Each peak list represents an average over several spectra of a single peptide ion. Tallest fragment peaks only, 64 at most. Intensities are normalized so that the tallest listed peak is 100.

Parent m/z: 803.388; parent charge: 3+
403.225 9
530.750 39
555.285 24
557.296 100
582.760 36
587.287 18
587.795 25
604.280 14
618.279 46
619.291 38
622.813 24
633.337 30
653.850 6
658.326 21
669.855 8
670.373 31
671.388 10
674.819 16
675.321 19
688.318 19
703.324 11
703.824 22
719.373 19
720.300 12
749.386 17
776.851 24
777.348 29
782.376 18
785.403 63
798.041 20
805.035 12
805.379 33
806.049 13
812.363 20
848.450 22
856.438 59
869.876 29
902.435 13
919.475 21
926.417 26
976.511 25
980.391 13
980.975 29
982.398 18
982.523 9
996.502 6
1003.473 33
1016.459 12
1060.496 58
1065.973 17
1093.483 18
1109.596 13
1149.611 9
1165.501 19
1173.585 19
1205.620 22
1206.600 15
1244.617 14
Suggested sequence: VDKETM[Oxidation]EMLAALGM[Oxidation]ADLPGVER 0.70 or VDKETMEM[Oxidation]LAALGM[Oxidation]ADLPGVER 0.25
These differ only in where the modification sits.
Fragment matches (first sequence): y3 (403.225), y5 (557.296), y6 (670.373), y7 (785.403), y8 (856.438), y9 (1003.473), y10 (1060.496), y10(2+) (530.750), y11 (1173.585), y11(2+) (587.287), y12 (1244.617), y12(2+) (622.813), y13(2+) (658.326), b8 (980.391), b9 (1093.483), b10(2+) (582.760), b11(2+) (618.279), b12(2+) (674.819), b13(2+) (703.324), b14(2+) (776.851), b15(2+) (812.363), b16(2+) (869.876), b17(2+) (926.417), y10-CH4SO (996.502), y11-CH4SO(2+) (555.285), y11(2+) 13C (587.795), y6 13C (671.388), b12(2+) 13C (675.321), b14(2+) 13C (777.348)

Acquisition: Sample: Zea mays. The method of fragmentation was CID.